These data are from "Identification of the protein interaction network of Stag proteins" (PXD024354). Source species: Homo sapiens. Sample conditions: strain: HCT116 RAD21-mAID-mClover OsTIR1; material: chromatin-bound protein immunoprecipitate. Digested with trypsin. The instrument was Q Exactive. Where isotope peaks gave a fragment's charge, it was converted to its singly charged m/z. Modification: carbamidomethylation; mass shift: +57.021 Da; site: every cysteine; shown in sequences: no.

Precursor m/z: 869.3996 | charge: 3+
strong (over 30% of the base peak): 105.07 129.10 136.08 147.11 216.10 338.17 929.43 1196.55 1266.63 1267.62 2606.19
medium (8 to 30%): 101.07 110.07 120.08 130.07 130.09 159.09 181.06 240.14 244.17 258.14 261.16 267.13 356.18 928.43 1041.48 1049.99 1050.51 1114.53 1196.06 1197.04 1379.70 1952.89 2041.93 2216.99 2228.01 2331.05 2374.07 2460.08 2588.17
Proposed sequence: SQYEQLAEQNRKDAEAWFNEK plus a sodium ion in place of a proton (+21.982 Da), site not determined (tentative)
Observed mass: 2605.177 Da
Peaks accounted for:
y1 +K: 147.11
y15(2+): 929.43
y17(2+) +QL: 1049.99
y18 +E: 2228.01
y18(2+): 1114.53
y19(2+) +Y: 1196.06
b2 +SQ: 216.10
b18: 2216.99
b19 +N: 2331.05
b20 +E: 2460.08
y1-18: 129.10
y1-17: 130.09
y2-18: 258.14
y2-17(2+): 130.07
y17-17(2+): 1041.48
y19-17: 2374.07
p: 2606.19
imm(Q): 101.07
imm(F): 120.08
imm(Y): 136.08
imm(W): 159.09
y19(2+)+i: 1196.55